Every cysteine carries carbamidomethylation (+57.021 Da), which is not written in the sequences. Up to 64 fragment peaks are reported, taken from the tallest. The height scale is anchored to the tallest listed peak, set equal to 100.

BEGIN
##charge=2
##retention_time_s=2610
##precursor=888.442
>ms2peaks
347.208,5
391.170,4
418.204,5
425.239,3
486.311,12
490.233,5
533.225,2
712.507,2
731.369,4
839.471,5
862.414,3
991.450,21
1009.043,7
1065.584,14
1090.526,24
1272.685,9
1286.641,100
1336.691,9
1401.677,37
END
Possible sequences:
  FGAVDPVVEMVVDNER (0.99)
Modified residues: none | Molecular formula: C77H122N20O26S | Matched intensity: 75% | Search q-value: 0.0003 | Measured neutral mass: 1774.869 Da | Order taken from the database: F1-V4, P6-V7, N14-R16
Fragment annotation: 418.204 -> y3 +NER, 533.225 -> y4 +D, 731.369 -> y6 +VV, 862.414 -> y7 +M, 991.450 -> y8 +E, 1090.526 -> y9 +V, 1286.641 -> y11 +PV, 1401.677 -> y12 +D, 490.233 -> b5, 425.239 -> internal PVVE

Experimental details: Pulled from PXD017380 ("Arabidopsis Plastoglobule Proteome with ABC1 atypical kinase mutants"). Species of origin: Arabidopsis thaliana. The sample: strain: Col-0; time: 2.5 weeks growth; medium: soil, 16 hour photoperiod. Enzymatic digestion was performed using trypsin. Instrument = Q Exactive.